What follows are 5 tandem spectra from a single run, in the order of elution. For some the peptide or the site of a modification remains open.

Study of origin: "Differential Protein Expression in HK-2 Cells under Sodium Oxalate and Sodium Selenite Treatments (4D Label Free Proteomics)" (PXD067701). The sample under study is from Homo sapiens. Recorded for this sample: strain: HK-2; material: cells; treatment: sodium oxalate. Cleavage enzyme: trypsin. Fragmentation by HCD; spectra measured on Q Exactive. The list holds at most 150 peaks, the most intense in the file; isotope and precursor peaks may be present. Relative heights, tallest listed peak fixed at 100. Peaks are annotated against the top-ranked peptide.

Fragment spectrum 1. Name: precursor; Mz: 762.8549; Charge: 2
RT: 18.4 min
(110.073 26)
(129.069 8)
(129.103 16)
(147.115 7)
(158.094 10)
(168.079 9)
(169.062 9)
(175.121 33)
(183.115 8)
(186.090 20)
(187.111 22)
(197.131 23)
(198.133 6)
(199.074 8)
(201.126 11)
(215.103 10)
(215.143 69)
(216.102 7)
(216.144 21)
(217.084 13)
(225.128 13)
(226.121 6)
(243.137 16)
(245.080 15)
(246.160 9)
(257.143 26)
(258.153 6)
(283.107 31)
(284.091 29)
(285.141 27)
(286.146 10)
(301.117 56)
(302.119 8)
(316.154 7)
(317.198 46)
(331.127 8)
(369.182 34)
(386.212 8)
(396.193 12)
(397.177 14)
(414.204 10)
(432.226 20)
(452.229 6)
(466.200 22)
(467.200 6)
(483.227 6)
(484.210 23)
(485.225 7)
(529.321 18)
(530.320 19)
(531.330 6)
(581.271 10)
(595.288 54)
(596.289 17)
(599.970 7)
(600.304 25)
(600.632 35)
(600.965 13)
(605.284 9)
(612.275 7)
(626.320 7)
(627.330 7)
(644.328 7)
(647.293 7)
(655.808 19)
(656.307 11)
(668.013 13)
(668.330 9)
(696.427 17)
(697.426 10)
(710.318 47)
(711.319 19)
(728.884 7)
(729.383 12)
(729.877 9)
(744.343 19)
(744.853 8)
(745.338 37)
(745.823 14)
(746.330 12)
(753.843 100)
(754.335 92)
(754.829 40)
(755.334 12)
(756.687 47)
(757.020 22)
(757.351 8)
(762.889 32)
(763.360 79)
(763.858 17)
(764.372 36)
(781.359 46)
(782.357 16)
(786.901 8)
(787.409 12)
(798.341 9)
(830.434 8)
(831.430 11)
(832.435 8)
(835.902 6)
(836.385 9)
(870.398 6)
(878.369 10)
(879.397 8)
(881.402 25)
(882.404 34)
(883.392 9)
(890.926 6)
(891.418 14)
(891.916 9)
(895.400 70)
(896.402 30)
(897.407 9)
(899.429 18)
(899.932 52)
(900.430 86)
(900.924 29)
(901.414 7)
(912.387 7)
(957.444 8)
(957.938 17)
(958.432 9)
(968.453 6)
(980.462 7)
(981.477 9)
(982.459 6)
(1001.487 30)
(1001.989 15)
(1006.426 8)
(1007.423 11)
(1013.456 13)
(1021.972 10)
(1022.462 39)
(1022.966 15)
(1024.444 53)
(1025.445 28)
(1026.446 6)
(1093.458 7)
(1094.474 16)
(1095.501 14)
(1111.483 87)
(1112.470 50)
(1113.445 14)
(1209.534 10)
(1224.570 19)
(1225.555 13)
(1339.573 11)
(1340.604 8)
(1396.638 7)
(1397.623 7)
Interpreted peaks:
158.09	a2
168.08	b2-H2O
169.06	b2-NH3
175.12	y1
186.09	b2
396.19	b4-H2O
397.18	b4-NH3
414.20	b4
432.23	y3
753.84	parent-H2O++
754.34	parent-NH3++
1094.47	y8-NH3
1396.64	y11
Possible peptides:
1. QGIDM[Oxidation]KQEM[Oxidation]EQR 60%
2. QGDIM[Oxidation]KQEM[Oxidation]EQR 30%
These differ by one swap of neighbours.

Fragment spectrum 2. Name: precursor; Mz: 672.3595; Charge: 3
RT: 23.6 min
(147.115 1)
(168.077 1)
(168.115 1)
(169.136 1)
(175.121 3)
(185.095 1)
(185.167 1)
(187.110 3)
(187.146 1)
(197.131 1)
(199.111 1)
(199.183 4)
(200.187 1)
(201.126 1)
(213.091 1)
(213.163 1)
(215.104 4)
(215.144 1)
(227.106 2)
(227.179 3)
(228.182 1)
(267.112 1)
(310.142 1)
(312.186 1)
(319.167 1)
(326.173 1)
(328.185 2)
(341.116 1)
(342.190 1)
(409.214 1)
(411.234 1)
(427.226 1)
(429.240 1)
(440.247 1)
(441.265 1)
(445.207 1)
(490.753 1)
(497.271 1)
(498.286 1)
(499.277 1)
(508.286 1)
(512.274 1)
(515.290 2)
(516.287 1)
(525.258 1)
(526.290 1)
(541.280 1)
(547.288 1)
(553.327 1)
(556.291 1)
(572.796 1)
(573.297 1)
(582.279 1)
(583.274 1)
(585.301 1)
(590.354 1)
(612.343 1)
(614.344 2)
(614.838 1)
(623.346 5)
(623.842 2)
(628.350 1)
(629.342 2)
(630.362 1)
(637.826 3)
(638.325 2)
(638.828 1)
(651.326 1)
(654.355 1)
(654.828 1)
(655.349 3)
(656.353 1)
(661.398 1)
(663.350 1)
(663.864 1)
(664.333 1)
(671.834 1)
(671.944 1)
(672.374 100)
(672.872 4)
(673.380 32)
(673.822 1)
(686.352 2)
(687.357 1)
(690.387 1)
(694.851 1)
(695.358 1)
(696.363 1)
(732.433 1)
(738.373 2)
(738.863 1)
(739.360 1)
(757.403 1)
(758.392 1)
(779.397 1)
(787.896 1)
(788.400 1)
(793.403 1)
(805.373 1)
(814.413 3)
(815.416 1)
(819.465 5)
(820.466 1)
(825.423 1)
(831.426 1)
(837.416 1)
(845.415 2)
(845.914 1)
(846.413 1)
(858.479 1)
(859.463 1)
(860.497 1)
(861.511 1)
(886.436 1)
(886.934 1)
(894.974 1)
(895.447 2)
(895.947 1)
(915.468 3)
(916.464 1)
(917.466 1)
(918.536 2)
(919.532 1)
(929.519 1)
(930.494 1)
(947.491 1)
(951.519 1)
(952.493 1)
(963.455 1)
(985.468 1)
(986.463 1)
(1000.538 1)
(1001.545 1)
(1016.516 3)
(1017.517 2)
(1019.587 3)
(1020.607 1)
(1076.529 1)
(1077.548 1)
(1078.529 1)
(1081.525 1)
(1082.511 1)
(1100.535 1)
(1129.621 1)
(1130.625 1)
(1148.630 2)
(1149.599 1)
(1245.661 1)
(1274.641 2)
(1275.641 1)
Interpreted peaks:
175.12	y1
199.18	a2
200.19	a2 iso1
227.18	b2
228.18	b2 iso1
440.25	y3
553.33	y4
637.83	y10++
638.33	y10++ iso1
638.83	y10++ iso2
690.39	y5
694.85	y11++
695.36	y11++ iso1
787.90	y13++
788.40	y13++ iso1
845.42	y14++
845.91	y14++ iso1
846.41	y14++ iso2
886.44	y15-NH3++
886.93	y15-NH3++ iso1
947.49	y7
1076.53	y8
1274.64	y10
1275.64	y10 iso1
Possible peptides:
1. ILVDVSNPTEQEHLQHR 99%
Intensity explained: 11%; Backbone bonds with an ion: 11 of 16
Probable co-eluting peptide: VPETVSAATQTIK, charge 2, m/z 672.88; its peaks: y1 147.12, b2 197.13, b3 326.17, b4 427.23, b5 526.29, y5 590.35, y6 661.40, y7 732.43, y8 819.47, y9 918.54, y10 1019.59, y11 1148.63

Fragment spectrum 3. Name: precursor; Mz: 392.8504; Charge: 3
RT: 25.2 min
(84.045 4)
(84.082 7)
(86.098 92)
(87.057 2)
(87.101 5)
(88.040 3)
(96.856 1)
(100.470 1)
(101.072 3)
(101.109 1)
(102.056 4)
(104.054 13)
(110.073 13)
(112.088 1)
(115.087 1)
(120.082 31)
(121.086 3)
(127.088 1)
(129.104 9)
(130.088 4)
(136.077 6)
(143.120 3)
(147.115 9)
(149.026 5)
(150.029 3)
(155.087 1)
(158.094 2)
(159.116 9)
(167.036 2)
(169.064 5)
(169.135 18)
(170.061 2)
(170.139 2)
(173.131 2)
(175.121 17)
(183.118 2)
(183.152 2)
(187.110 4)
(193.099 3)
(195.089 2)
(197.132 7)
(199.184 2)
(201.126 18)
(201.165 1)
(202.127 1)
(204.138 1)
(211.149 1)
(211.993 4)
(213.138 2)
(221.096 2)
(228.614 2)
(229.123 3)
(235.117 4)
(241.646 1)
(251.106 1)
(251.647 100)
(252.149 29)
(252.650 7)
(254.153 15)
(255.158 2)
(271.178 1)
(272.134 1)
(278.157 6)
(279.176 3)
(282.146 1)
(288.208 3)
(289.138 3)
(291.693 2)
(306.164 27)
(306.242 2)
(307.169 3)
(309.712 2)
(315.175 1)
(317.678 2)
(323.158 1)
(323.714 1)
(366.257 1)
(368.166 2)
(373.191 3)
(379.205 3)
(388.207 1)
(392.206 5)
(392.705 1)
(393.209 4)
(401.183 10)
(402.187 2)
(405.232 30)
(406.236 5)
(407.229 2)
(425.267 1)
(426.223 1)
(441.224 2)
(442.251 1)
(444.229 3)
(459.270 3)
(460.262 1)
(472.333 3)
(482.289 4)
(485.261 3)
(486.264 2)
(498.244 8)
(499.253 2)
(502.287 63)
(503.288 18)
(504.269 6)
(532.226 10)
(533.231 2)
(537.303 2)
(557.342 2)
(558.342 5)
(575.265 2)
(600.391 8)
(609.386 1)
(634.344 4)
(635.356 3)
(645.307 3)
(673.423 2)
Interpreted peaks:
84.05	imm E-H2O
84.08	imm K-NH3
88.04	a1
101.11	imm K
102.06	imm E
104.05	imm M
112.09	imm R-NH3
120.08	imm F
121.09	imm F iso1
129.10	y1-H2O
130.09	y1-NH3
136.08	imm Y
147.12	y1
272.13	b2
278.16	y2
323.16	y5++
373.19	a3
401.18	b3
402.19	b3 iso1
441.22	y3
498.24	y4
532.23	b4
533.23	b4 iso1
645.31	y5
Possible peptides:
1. DREMFGYMK 99%
Intensity explained: 18%; Backbone bonds with an ion: 7 of 8

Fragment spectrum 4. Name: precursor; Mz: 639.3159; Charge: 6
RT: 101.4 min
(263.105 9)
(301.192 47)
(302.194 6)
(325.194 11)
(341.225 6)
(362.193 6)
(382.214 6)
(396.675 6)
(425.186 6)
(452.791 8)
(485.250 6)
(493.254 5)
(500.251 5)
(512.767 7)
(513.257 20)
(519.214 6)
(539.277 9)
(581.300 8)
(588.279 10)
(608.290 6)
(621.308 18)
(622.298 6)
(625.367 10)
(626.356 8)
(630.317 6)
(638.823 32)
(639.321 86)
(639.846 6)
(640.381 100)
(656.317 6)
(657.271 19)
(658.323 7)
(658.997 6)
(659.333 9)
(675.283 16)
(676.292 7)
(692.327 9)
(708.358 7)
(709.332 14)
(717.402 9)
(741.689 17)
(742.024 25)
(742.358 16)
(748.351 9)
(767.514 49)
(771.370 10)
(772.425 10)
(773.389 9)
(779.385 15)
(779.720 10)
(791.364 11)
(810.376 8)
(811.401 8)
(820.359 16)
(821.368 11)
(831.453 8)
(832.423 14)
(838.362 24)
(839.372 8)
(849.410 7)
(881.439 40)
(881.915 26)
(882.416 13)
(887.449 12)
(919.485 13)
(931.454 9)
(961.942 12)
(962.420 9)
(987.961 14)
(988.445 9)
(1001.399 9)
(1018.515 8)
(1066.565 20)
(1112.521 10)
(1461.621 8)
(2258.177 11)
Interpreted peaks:
301.19	y3
302.19	y3 iso1
382.21	int GPLN
425.19	b4
512.77	y9++
581.30	y10++
625.37	y6
657.27	b6-H2O
675.28	b6
676.29	b6 iso1
741.69	y19+++
742.02	y19+++ iso1
742.36	y19+++ iso2
748.35	b13++
771.37	y13++
772.43	y7
779.39	y20+++
779.72	y20+++ iso1
887.45	y8
987.96	y17++
1001.40	b8
Possible peptides:
1. GHETYSYYGPLNLLTFNVGYHNEHHDFPNIPGK 90%
Intensity explained: 26%; Backbone bonds with an ion: 13 of 32

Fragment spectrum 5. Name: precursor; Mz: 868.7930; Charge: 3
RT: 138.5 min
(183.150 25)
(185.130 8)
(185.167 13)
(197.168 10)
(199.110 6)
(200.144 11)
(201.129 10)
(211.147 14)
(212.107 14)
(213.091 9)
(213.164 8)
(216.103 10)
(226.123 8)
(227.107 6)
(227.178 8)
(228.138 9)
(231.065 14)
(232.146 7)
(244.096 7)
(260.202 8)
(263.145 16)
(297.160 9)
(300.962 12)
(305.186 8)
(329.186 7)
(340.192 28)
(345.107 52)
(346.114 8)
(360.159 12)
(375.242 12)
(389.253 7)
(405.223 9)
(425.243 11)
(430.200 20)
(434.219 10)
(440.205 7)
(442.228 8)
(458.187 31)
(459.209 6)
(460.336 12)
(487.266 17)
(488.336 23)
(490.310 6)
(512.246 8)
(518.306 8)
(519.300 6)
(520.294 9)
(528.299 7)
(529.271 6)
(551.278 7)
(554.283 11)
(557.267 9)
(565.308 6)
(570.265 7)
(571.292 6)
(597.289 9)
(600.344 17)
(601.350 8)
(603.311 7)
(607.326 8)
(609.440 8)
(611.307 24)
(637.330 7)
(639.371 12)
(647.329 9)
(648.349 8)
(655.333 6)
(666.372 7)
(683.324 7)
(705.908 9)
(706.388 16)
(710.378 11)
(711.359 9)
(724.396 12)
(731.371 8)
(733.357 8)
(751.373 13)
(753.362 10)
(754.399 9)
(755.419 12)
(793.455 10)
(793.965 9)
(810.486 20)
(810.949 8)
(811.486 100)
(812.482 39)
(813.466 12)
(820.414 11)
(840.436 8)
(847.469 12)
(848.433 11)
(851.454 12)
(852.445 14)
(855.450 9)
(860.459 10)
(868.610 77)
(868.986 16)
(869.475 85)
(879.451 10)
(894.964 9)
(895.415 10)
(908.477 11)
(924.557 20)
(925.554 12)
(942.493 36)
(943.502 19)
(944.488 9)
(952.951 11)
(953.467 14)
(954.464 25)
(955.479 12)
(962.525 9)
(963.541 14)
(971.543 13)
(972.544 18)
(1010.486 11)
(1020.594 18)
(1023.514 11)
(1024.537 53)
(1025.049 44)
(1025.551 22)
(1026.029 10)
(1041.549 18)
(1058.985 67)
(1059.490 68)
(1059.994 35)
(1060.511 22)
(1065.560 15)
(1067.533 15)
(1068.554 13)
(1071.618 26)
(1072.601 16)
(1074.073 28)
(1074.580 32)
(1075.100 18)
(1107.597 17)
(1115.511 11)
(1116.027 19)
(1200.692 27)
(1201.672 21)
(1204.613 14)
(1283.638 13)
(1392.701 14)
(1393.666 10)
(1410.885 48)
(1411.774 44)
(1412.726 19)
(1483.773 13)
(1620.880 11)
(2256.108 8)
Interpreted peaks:
231.07	b2
345.11	b3
346.11	b3 iso1
442.23	int DNLV
458.19	b4
557.27	b5
639.37	y5
754.40	y6
851.45	y15-H2O++
855.45	y7
860.46	y15++
908.48	y16-NH3++
942.49	y8
943.50	y8 iso1
1024.54	y18++
1041.55	y9
1065.56	y19-NH3++
1074.07	y19++
1074.58	y19++ iso1
1283.64	y11
1483.77	y13
Possible peptides:
1. DDNLVSQLVHSLNQVSTDHIELK 99%
Intensity explained: 17%; Backbone bonds with an ion: 12 of 22